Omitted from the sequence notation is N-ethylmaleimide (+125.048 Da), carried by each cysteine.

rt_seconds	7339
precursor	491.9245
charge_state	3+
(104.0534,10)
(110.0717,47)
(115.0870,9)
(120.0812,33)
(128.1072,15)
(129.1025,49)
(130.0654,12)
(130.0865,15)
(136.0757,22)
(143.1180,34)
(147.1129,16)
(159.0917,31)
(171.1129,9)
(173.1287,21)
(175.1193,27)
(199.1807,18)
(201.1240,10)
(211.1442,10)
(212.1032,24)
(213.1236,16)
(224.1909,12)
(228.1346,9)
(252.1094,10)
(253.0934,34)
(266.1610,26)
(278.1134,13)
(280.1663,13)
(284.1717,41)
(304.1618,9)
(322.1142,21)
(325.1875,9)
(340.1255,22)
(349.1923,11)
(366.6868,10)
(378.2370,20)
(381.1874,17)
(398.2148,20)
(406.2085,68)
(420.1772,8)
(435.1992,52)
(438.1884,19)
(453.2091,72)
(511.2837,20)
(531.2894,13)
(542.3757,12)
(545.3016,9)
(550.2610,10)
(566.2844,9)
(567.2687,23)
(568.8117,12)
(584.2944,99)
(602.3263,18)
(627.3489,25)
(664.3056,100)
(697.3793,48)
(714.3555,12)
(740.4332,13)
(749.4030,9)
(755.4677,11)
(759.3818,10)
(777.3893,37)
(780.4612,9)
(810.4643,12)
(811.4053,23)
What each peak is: 147.1129 y1 +K, 284.1717 y2 +H, 398.2148 y3 +N, 584.2944 y4 +W, 697.3793 y5 +I, 349.1923 y5++, 810.4643 y6 +L, 511.2837 y8++ +PN, 253.0934 b2 +DH, 340.1255 b3 +S, 453.2091 b4 +L, 550.2610 b5 +P, 664.3056 b6 +N, 777.3893 b7 +L, 129.1025 y1-H2O, 130.0865 y1-NH3, 266.1610 y2-H2O, 381.1874 y3-NH3, 566.2844 y4-H2O, 567.2687 y4-NH3, 322.1142 b3-H2O, 435.1992 b4-H2O, 759.3818 b7-H2O, 173.1287 internal SL-CO, 201.1240 internal SL, 211.1442 internal LP, 212.1032 internal PN, 228.1346 internal NL, 252.1094 internal NH, 325.1875 internal LPN, 438.1884 internal WNH, 110.0717 H immonium, 159.0917 W immonium
Peptide candidates:
  DHSLPNLIWNHK 99%
Formula: C67H100N20O18
Theoretical neutral mass: 1472.7524 Da
Explained intensity: 65%
Backbone bonds with an ion: 10 of 11
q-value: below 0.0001
Measured neutral mass: 1472.752 Da

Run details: This one is from Drosophila melanogaster. Sample conditions: strain: S2R+; material: cells; genotype: control knockdown (lacZ dsRNA). The peptides come from proteins digested with trypsin. The mass spectrometer used was Q Exactive Plus, with HCD as the fragmentation method.